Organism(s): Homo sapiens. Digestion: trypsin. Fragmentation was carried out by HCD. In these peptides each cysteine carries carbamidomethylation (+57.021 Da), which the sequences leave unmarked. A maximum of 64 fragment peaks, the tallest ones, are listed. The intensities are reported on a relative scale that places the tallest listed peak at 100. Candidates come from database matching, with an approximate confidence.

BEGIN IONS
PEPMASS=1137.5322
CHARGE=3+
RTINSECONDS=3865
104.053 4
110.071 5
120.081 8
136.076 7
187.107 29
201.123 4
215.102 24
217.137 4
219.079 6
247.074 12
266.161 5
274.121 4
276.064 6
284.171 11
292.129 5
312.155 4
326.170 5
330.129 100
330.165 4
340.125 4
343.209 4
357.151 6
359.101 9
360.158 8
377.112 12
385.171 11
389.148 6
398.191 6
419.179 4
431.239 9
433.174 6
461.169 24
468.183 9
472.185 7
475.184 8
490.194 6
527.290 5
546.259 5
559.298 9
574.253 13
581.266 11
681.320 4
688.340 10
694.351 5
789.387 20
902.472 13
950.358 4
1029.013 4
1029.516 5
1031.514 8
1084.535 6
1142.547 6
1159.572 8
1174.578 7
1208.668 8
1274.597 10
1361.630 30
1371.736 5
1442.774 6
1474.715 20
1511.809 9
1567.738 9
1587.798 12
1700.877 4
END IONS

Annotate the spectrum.
  284.171 y2 +HK
  431.239 y3 +F
  559.298 y4 +Q
  688.340 y5 +E
  789.387 y6 +T
  902.472 y7 +L
  1031.514 y8 +E
  1159.572 y9 +Q
  1274.597 y10 +D
  1361.630 y11 +S
  681.320 y11 2+
  1474.715 y12 +L
  1587.798 y13 +L
  1700.877 y14 +L
  1029.013 y18 2+
  1174.578 y20 2+ +YQ
  215.102 b2 +DV
  330.129 b3 +D
  461.169 b4 +M
  574.253 b5 +L
  950.358 b8 +CDT
  266.161 y2-H2O
  1142.547 y9-NH3
  1084.535 y19-NH3 2+
  187.107 a2
  433.174 a4
  546.259 a5
  201.123 int. LS
  219.079 int. DM-CO
  247.074 int. DM
  274.121 int. LC
  276.064 int. CD
  292.129 int. YQ
  312.155 int. DTL-H2O
  330.165 int. DTL
  357.151 int. QGGN
  359.101 int. CDT-H2O
  360.158 int. DML
  377.112 int. CDT
  389.148 int. LCD
  490.194 int. LCDT
  104.053 imm M
  110.071 imm H
  120.081 imm F
  136.076 imm Y
  1029.516 y18 2+ isotope

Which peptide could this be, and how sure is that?
DVDMLCDTLYQGGNQLLLSDQELTEQFHK
Match confidence: 99%